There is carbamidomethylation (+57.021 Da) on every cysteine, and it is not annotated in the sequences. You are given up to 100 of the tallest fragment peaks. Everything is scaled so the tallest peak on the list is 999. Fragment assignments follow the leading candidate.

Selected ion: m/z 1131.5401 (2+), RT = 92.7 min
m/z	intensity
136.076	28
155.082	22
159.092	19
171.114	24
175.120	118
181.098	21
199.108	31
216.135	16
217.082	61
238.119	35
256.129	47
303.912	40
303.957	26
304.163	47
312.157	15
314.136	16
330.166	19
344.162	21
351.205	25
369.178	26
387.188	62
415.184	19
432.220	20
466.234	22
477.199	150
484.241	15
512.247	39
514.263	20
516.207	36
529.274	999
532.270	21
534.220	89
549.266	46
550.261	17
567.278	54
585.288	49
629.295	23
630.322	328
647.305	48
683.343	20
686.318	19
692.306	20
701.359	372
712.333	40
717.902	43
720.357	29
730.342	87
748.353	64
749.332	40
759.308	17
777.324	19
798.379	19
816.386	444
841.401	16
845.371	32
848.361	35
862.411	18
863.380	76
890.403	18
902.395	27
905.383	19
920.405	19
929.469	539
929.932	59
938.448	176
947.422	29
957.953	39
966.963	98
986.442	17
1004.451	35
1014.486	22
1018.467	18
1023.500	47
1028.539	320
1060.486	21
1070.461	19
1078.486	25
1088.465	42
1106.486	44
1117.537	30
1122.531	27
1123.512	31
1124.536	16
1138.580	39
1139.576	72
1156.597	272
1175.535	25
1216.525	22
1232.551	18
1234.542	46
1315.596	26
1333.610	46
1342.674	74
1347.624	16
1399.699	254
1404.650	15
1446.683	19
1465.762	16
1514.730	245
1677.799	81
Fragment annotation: 136.076 is immonium Y; 155.082 is int. GP; 159.092 is immonium W; 171.114 is int. LG; 175.120 is y1; 181.098 is int. PT-H2O; 199.108 is int. PT; 217.082 is b2; 238.119 is int. GPT-H2O; 256.129 is int. GPT; 304.163 is y2; 312.157 is b3-H2O; 330.166 is b3; 369.178 is b4-H2O; 387.188 is b4; 432.220 is y3; 466.234 is b5-H2O; 477.199 is int. PTYN[+0.9840]; 484.241 is b5; 512.247 is y4-NH3; 529.274 is y4; 534.220 is int. PTYN[+0.9840]G; 567.278 is b6-H2O; 585.288 is b6; 630.322 is y5; 683.343 is y6-H2O; 701.359 is y6; 720.357 is a7; 730.342 is b7-H2O; 748.353 is b7; 798.379 is y7-H2O; 816.386 is y7; 845.371 is b8-H2O; 863.380 is b8; 902.395 is b9-H2O; 920.405 is b9; 929.469 is y8; 929.932 is y16-NH3^2; 938.448 is y16^2; 957.953 is y17-H2O^2; 966.963 is y17^2; 1023.500 is y18^2; 1028.539 is y9; 1078.486 is a10; 1088.465 is b10-H2O; 1106.486 is b10; 1122.531 is p-H2O^2; 1138.580 is y10-H2O; 1139.576 is y10-NH3; 1156.597 is y10; 1216.525 is b11-H2O; 1234.542 is b11; 1315.596 is b12-H2O; 1333.610 is b12; 1342.674 is y11; 1399.699 is y12; 1446.683 is b13; 1514.730 is y13; 1677.799 is y14
Peptide call: TDLGPTYN[+0.9840]GWQVLDATPQER
Probability correct: 99%
Competing matches: none found
Formula: C99H148N26O35 | Intensity explained: 86% | Protein match: Protein-glutamine gamma-glutamyltransferase E (Tgm3, Q08189) | Neutral mass: 2261.066 Da

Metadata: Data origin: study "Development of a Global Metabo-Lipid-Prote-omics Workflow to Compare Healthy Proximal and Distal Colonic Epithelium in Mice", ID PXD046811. The sample comes from Mus musculus. Recorded for this sample: genotype: wild type; health: healthy. Protease used: trypsin. Data were collected with HCD fragmentation on Q Exactive HF-X.